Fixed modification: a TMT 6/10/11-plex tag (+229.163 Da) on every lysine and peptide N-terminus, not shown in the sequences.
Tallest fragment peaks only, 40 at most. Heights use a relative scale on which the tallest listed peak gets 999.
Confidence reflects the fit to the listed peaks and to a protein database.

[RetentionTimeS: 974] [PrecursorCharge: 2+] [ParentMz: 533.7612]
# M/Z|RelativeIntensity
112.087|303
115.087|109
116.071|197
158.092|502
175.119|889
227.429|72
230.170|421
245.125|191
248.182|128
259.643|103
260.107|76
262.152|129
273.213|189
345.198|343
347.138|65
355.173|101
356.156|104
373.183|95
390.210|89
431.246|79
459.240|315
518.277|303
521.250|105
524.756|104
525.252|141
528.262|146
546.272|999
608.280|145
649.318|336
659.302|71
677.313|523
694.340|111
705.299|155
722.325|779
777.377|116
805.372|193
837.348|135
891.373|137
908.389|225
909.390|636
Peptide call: DNSMQSR
Confidence: secure
Not ruled out: n/a
Chemical formula: C38[13C]4H72N13[15N]O16S
Error: +0.2 ppm
Backbone bonds with an ion: 6 of 6
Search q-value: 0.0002
Measured neutral mass: 1065.508 Da
Fragment assignments:
mz,ion
112.087,Imm-R-NH3
158.092,y1-NH3
175.119,y1
230.170,tag ion
245.125,y2-NH3
260.107,internal MQ
262.152,y2
345.198,b1
347.138,internal SMQ
373.183,y3-NH3
390.210,y3
431.246,a2
459.240,b2
518.277,a3
521.250,y4
524.756,parent-H2O 2+
525.252,parent-NH3 2+
528.262,b3-H2O
546.272,b3
608.280,y5
649.318,a4
659.302,b4-H2O
677.313,b4
705.299,y6-NH3
722.325,y6
777.377,a5
805.372,b5

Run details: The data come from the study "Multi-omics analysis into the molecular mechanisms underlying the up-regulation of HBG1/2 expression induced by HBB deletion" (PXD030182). This one is from Homo sapiens. The study asks how homozygous knockout of HBB in the human erythroid progenitor cell line HUDEP2 leads to up-regulation of HBG1/2 (fetal globin). Wild-type and HBB-knockout cells (three biological replicates each) were compared by ATAC-seq, RNA-seq, TMT-labelled proteomics and TiO2-enriched phosphoproteomics. Recorded for this sample: strain: HUDEP2; material: cells; mixed conditions: wild type and HBB knockout. Proteins were cut into peptides with trypsin. Run on LTQ Orbitrap, fragmented with HCD.